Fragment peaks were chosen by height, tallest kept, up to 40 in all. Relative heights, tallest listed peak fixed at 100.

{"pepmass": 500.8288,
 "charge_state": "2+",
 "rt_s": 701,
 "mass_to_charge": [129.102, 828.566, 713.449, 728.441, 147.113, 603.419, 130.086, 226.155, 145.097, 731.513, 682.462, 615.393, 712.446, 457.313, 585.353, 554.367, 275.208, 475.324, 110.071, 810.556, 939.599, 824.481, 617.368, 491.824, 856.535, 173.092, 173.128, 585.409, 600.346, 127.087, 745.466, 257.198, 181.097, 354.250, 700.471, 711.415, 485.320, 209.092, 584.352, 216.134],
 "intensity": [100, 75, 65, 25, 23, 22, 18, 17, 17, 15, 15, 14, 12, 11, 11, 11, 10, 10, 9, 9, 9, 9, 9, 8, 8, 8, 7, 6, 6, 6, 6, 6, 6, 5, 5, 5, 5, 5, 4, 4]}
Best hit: ATPKKSIKK
Probability: 99%
Other candidates: none
Modifications: none | Chemical formula: C45H85N13O12 | Precursor mass error: -1.0 ppm | Explained intensity: 60% | Cleavages seen: 6 of 8 | Measured neutral mass: 999.643 Da | Order not fixed by the main ion series: A1-T2, S6-I7
Annotated peaks: y1-H2O at 129.10, y1-NH3 at 130.09, a2 at 145.10, y1 at 147.11, b2 at 173.09, y2-H2O at 257.20, y2 at 275.21, internal-PKK at 354.25, y4-H2O at 457.31, y4 at 475.32, precursor-H2O 2+ at 491.82, internal-PKKSI at 554.37, y5-H2O at 585.41, y5 at 603.42, internal-PKKSIK at 682.46, y6 at 731.51, y7-H2O at 810.56, y7 at 828.57

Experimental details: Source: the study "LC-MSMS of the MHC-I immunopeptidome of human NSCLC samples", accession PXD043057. The sample was prepared from Homo sapiens. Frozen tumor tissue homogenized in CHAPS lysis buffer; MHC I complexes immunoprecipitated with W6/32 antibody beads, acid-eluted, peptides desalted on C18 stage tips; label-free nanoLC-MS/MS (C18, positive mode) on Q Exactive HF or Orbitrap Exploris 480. Recorded for this sample: material: lung tumor tissue; clinical group: non-small cell lung carcinoma; extract: MHC class I immunoprecipitation (W6/32), eluted peptides. No protease was used to prepare these peptides.